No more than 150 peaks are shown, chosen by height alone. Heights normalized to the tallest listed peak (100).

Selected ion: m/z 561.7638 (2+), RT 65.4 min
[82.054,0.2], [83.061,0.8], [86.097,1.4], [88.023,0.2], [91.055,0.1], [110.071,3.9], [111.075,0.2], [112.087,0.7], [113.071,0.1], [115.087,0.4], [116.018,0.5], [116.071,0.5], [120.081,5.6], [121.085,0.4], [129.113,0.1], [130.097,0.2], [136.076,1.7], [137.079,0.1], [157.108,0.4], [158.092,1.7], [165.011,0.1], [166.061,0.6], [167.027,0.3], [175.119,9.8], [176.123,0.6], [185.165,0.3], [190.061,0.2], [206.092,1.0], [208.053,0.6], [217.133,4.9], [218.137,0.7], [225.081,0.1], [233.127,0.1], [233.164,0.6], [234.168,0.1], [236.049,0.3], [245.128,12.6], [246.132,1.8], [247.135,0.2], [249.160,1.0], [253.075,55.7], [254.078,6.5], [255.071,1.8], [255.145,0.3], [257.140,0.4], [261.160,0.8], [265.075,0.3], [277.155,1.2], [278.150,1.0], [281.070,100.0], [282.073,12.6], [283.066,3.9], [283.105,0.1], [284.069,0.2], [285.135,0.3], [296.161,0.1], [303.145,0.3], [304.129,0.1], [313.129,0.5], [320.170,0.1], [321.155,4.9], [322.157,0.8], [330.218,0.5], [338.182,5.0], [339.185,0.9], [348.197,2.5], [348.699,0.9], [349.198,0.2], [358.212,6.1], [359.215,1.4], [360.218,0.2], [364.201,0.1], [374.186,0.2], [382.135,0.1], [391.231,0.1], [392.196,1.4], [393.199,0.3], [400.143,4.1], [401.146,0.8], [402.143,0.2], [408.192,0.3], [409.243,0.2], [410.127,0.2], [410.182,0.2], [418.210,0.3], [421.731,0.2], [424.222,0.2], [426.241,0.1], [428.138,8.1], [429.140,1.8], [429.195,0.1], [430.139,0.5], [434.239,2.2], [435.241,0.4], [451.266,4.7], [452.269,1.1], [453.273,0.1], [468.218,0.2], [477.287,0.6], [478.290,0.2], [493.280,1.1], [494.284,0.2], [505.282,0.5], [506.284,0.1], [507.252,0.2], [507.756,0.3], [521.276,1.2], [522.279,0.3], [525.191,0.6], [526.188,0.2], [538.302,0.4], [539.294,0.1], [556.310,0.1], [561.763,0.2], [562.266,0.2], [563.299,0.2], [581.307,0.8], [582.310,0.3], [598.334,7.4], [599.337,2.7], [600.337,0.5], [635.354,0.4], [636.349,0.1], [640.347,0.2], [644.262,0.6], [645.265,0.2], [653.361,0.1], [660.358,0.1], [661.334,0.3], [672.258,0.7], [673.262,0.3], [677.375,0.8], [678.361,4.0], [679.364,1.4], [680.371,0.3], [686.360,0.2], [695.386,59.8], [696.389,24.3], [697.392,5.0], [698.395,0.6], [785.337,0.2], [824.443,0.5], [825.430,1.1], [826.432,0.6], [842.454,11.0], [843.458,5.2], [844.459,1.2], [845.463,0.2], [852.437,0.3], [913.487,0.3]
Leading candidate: C[+39.9949]HFPFIYR
Match confidence: 0.75
Measured neutral mass: 1121.513 Da
Matched peaks:
- 281.070: b2
- 695.386: y5
- 253.075: a2
- 696.389: y5+i
- 245.128: internal-FP
- 282.073: b2+i
- 842.454: y6
- 175.119: y1
- 428.138: b3
- 598.334: y4
- 254.078: a2+i
- 358.212: internal-PFI
- 120.081: Imm-F
- 843.458: y6+i
- 338.182: y2
- 697.392: y5+2i
- 217.133: internal-FP-28
- 321.155: y2-17
- 451.266: y3
- 400.143: a3
- 678.361: y5-17
- 110.071: Imm-H
- 599.337: y4+i
- 348.197: y5^2
- 434.239: y3-17
- 246.132: internal-FP+i
- 429.140: b3+i
- 158.092: y1-17
- 136.076: Imm-Y
- 359.215: internal-PFI+i
- 86.097: Imm-L/I
- 392.196: internal-FPF
- 679.364: y5-17+i
- 844.459: y6+2i
- 277.155: internal-IY
- 521.276: internal-PFIY
- 825.430: y6-17
- 452.269: y3+i
- 249.160: internal-IY-28
- 348.699: y5^2+i
- 339.185: y2+i
- 581.307: y4-17
- 401.146: a3+i
- 261.160: internal-FI
- 322.157: y2-17+i
- 672.258: b5
- 112.087: Imm-R-17
- 218.137: internal-FP-28+i
- 525.191: b4
- 176.123: y1+i
- 644.262: a5
- 233.164: internal-FI-28
- 826.432: y6-17+i
- 698.395: y5+3i
- 505.282: internal-FPFI
- 116.018: a1
- 600.337: y4+2i
- 435.241: y3-17+i
- 257.140: internal-HF-28
- 157.108: y1-18
- 121.085: Imm-F+i
- 680.371: y5-17+2i
- 673.262: b5+i
- 582.310: y4-17+i
- 393.199: internal-FPF+i
- 522.279: internal-PFIY+i
- 285.135: internal-HF
- 561.763: prec^2
- 645.265: a5+i
- 111.075: Imm-H+i
- 562.266: prec^2+i
- 421.731: y6^2
- 424.222: internal-FIY
- 410.127: b3-18
- 360.218: internal-PFI+2i
- 845.463: y6+3i
- 785.337: b6
- 349.198: y5^2+2i
- 247.135: internal-FP+2i
- 129.113: Imm-R
- 506.284: internal-FPFI+i
- 320.170: y2-18
- 137.079: Imm-Y+i
- 453.273: y3+2i
- 234.168: internal-FI-28+i

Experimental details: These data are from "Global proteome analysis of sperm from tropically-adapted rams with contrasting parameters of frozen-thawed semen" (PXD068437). Source species: Ovis aries. Label-free shotgun proteomics of sperm from tropically adapted hair rams classified as high or low semen freezability based on the loss of post-thaw motility. Each ram contributed two pooled sperm samples, from odd- and even-numbered collection days, each run in technical duplicate. The aim was to find proteins linked to sperm cryotolerance. Recorded for this sample: strain: hair sheep. The digest was prepared with trypsin. Measured on Q Exactive Plus.